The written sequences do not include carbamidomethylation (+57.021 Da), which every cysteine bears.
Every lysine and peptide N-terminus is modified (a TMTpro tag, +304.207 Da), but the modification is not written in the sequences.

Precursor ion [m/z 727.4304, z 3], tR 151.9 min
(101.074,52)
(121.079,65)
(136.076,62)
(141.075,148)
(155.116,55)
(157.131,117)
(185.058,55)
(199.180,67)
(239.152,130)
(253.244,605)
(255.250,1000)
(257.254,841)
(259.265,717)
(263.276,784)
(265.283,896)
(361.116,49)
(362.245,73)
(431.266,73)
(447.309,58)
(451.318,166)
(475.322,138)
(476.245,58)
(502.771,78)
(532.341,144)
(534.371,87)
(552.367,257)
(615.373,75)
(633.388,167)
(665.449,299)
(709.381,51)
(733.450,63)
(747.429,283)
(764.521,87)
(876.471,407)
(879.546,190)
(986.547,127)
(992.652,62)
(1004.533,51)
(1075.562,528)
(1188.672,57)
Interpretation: GIGTNEQAIIDVLTK - near certain
Modifications: only the fixed ones
Calculated monoisotopic mass: 2179.2709 Da
Error: -0.7 ppm
Share of listed intensity explained: 32%
Cleavages seen: 13 of 14
Protein match: Annexin (LOC100773073, A0A8C2M6L5)
Residues: 36-50
Taxon: Cricetulus griseus
Measured neutral mass: 2179.269 Da
Fragment matches: 431.266 is y5-H2O 2+; 451.318 is y1; 475.322 is b2; 532.341 is b3; 552.367 is y2; 615.373 is b4-H2O; 633.388 is b4; 665.449 is y3; 747.429 is b5; 764.521 is y4; 876.471 is b6; 879.546 is y5; 1004.533 is b7; 1075.562 is b8; 1188.672 is b9

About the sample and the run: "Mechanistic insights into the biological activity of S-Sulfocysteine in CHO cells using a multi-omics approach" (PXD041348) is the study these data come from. Organism: Cricetulus griseus. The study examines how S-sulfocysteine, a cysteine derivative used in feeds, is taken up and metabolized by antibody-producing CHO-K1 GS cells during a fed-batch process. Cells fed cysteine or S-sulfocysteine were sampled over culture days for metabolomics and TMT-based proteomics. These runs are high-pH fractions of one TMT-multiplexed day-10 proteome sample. The sample: run type: fraction series; strain: CHO-K1 GS; material: cells; extract: tryptic peptides, high pH reversed-phase fraction; fraction: fraction 3. The enzyme used for digestion was trypsin. Instrument of acquisition: timsTOF Pro.